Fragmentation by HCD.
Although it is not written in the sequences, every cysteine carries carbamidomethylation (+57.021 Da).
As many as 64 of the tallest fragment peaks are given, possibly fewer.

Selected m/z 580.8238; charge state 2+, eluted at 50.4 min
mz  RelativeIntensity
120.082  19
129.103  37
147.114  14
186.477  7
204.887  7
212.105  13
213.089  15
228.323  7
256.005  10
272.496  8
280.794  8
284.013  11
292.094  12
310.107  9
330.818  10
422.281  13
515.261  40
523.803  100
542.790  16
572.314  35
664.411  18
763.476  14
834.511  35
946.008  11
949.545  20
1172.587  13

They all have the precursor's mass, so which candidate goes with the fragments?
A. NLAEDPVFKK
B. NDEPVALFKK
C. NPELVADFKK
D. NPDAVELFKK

Option D: NPDAVELFKK.

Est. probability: 0.99
Fragment annotation: 120.082 [Imm-F]; 129.103 [y1-H2O]; 147.114 [y1]; 212.105 [b2]; 213.089 [PD internal]; 310.107 [b3-NH3]; 422.281 [y3]; 523.803 [y9^2+]; 572.314 [parent-NH3^2+]; 664.411 [y5]; 763.476 [y6]; 834.511 [y7]; 949.545 [y8]